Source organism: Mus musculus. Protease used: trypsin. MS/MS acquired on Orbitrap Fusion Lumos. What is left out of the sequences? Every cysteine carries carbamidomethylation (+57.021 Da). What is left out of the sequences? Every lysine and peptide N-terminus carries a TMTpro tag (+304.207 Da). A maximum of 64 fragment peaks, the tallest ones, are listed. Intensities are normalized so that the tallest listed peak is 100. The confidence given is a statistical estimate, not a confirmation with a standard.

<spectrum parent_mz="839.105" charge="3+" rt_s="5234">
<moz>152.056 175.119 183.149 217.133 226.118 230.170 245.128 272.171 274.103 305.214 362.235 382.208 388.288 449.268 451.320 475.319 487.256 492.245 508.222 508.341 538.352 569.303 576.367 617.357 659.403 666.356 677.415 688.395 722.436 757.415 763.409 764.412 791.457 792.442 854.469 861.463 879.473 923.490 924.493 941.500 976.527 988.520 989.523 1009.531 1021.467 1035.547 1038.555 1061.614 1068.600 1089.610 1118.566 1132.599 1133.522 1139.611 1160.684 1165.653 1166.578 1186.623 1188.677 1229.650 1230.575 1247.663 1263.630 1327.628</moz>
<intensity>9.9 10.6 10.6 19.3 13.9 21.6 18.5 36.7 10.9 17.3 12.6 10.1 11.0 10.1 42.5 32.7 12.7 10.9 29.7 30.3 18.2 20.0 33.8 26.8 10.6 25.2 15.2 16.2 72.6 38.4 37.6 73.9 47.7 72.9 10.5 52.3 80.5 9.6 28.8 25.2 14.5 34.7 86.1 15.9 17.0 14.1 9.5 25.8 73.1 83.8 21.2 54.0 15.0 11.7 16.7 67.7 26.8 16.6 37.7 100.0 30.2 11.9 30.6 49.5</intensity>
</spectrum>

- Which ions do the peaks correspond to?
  {"305.21": "whole tag", "362.24": "b1", "451.32": "y1", "475.32": "b2", "538.35": "y2", "576.37": "b3", "659.40": "b4-18", "677.42": "b4", "722.44": "y4", "791.46": "y5-98", "792.44": "b5", "861.46": "b6-18", "879.47": "b6", "976.53": "b7", "1035.55": "y7-98", "1061.61": "a8", "1089.61": "b8", "1132.60": "y8-98", "1133.52": "y7", "1160.68": "a9", "1166.58": "y8-64", "1188.68": "b9", "1229.65": "y9-98", "1230.58": "y8", "1263.63": "y9-64", "1327.63": "y9"}

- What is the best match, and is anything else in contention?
  GLTTDSPIVPPPM(ox)S(ph)PSSK
Assignment confidence: secure, 98%

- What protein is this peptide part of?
  Cytoplasmic dynein 1 intermediate chain 2 (Dync1i2, O88487), residues 68 to 85.